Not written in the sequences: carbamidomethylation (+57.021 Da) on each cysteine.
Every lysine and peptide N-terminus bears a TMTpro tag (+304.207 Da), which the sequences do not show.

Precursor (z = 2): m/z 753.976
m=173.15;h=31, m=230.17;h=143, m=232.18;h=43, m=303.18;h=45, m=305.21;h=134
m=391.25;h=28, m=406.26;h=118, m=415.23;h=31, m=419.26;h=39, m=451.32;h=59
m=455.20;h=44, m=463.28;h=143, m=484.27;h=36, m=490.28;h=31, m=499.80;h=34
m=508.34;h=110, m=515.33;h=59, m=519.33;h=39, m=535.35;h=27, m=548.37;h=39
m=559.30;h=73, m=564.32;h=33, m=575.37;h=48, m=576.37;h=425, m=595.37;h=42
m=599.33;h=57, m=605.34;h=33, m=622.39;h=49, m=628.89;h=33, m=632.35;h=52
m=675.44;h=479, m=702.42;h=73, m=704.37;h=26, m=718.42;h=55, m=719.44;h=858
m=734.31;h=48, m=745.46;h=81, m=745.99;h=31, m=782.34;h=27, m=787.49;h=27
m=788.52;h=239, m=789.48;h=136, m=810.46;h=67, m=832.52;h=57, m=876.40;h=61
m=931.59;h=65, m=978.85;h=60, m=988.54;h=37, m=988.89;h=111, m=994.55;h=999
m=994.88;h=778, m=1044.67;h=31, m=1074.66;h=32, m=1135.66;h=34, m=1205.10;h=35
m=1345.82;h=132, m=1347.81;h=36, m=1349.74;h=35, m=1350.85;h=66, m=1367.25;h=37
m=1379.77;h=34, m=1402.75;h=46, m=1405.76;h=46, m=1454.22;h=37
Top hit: TGIVLPNGK 99%
PTMs: only the fixed ones; Calculated mass: 1505.9427 Da; Backbone bonds with an ion: 8 of 8; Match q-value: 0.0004; Protein match: Microtubule-associated protein 1A (MAP1A, P78559); Species: Homo sapiens; Order taken from the database: none
Explained peaks:
  305.21 whole tag
  406.26 b1
  451.32 y1
  463.28 b2
  508.34 y2
  548.37 a3
  576.37 b3
  622.39 y3
  675.44 b4
  702.42 y4-NH3
  719.44 y4
  745.46 prec-NH3^2
  788.52 b5
  832.52 y5
  931.59 y6
  1044.67 y7

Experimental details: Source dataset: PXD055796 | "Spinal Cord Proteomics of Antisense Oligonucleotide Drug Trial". The sample under study is from Homo sapiens. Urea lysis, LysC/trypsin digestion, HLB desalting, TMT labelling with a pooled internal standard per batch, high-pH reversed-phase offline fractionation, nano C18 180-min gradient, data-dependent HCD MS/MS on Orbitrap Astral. Proteins were cut into peptides with trypsin. Peptides were fragmented with HCD and the spectra were recorded on Orbitrap Astral.